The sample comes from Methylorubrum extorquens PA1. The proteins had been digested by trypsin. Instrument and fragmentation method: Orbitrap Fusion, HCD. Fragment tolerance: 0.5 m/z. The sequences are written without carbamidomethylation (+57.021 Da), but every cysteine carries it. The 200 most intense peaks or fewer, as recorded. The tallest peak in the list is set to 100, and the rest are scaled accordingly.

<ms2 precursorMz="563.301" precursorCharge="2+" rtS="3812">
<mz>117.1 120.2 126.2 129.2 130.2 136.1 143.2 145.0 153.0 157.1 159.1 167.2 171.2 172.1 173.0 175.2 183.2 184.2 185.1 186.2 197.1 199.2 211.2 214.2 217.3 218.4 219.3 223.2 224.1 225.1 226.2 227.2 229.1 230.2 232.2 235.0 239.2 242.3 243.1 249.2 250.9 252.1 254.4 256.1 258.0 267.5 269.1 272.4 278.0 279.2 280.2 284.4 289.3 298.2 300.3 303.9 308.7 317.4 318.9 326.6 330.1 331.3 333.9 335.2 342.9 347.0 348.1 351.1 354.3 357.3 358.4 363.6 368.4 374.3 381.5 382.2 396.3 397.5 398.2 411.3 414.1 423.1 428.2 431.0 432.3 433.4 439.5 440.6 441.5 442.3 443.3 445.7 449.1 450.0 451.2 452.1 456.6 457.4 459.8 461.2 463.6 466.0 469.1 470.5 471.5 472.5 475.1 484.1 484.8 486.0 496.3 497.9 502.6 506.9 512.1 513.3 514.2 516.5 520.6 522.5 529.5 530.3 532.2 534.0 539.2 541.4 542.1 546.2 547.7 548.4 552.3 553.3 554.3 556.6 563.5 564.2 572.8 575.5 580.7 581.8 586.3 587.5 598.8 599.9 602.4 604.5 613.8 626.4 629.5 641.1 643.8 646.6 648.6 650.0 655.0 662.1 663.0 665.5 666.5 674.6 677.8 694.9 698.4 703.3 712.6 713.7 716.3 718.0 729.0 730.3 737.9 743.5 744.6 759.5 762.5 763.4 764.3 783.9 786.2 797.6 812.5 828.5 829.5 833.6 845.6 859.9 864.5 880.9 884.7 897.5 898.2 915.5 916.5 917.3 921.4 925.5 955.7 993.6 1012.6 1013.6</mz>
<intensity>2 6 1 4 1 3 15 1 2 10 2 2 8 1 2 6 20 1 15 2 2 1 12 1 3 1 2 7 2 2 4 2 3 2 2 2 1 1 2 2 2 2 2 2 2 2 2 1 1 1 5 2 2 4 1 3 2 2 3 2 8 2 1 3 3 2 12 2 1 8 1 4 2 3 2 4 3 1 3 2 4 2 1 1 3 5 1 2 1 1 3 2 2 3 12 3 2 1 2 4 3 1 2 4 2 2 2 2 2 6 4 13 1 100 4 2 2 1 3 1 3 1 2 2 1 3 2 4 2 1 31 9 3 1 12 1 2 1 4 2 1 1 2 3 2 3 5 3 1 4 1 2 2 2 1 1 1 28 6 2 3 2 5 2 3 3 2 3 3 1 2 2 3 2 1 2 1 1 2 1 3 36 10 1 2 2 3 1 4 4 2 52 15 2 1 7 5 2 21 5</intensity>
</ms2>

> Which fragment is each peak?
175.2 y1, 451.2 y3, 552.3 y4, 665.5 y5, 828.5 y6, 915.5 y7, 1012.6 y8, 506.9 y8²⁺, 211.2 b2, 298.2 b3, 461.2 b4, 157.1 y1-H2O, 897.5 y7-H2O, 497.9 y8-H2O²⁺, 280.2 b3-H2O, 443.3 b4-H2O, 183.2 a2, 120.2 immonium F, 136.1 immonium Y, 452.1 y3+i, 553.3 y4+i, 666.5 y5+i, 829.5 y6+i, 916.5 y7+i, 1013.6 y8+i

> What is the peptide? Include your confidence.
LPSYLTFER
Estimated confidence: 99%

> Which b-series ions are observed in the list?
b2, b3 and b4.

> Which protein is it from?
tRNA (guanine-N(7)-)-methyltransferase (trmB, A0A2N9ANV7), residues 233 to 241.

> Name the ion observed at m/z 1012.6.
m/z 1012.6 is y8: the last 8 residues (PSYLTFER), charge 1+.